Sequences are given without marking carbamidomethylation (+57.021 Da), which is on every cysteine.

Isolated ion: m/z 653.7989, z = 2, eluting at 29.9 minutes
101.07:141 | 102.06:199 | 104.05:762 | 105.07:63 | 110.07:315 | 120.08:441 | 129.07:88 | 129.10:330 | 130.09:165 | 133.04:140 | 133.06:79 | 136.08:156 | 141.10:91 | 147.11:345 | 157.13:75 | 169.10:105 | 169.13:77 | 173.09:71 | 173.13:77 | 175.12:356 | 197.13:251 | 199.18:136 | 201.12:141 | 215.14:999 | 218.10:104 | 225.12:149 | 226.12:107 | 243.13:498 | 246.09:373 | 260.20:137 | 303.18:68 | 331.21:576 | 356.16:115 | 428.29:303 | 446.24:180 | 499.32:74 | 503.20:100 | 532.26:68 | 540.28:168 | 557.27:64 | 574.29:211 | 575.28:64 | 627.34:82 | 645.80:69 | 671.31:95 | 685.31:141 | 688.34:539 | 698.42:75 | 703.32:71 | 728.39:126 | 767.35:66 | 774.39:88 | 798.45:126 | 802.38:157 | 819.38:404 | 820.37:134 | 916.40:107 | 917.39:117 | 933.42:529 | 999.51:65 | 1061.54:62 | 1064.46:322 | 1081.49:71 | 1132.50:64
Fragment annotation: 175.12 -> y1 +R, 331.21 -> y3 +GV, 446.24 -> y4 +D, 688.34 -> y6 +NQ, 819.38 -> y7 +M, 933.42 -> y8 +N, 1064.46 -> y9 +M, 243.13 -> b2 +EL, 557.27 -> y5-NH3, 671.31 -> y6-NH3, 916.40 -> y8-NH3, 225.12 -> b2-H2O, 356.16 -> b3-H2O, 102.06 -> a1, 215.14 -> a2, 218.10 -> int MN-CO, 246.09 -> int MN, 101.07 -> imm(Q), 104.05 -> imm(M)
Top hit: ELMNMNQDGVR
Confidence: 99%
Other contenders: none close
Modifications: none; Theoretical neutral mass: 1305.5806 Da; Mass error: +2.1 ppm; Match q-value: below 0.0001; Measured neutral mass: 1305.583 Da

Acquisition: Proteins were proteolysed with trypsin. The technique used to fragment the peptides was HCD.